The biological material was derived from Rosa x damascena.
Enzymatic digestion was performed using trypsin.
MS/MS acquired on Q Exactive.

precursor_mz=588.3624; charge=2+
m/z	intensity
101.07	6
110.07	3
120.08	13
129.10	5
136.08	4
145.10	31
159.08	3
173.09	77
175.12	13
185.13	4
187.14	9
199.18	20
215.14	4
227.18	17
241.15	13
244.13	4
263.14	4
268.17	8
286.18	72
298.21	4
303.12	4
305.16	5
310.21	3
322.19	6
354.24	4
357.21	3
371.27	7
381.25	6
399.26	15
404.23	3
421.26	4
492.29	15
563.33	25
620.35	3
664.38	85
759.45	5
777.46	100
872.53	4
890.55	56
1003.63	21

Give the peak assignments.
120.08 (imm(F)), 145.10 (a2), 173.09 (b2), 175.12 (y1), 185.13 (int. AL), 187.14 (int. LT-CO), 199.18 (int. LL-CO), 215.14 (int. LT), 227.18 (int. LL), 244.13 (int. TAA), 268.17 (b3-H2O), 286.18 (b3), 298.21 (int. ALL), 305.16 (y2-NH3), 322.19 (y2), 357.21 (int. LTAA), 371.27 (a4), 381.25 (b4-H2O), 399.26 (b4), 404.23 (y3-NH3), 421.26 (y3), 492.29 (y4), 563.33 (y5), 664.38 (y6), 759.45 (y7-H2O), 777.46 (y7), 872.53 (y8-H2O), 890.55 (y8), 1003.63 (y9)

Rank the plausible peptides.
TALLLTAAVFR (high, 99%)

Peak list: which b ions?
b2, b3 and b4.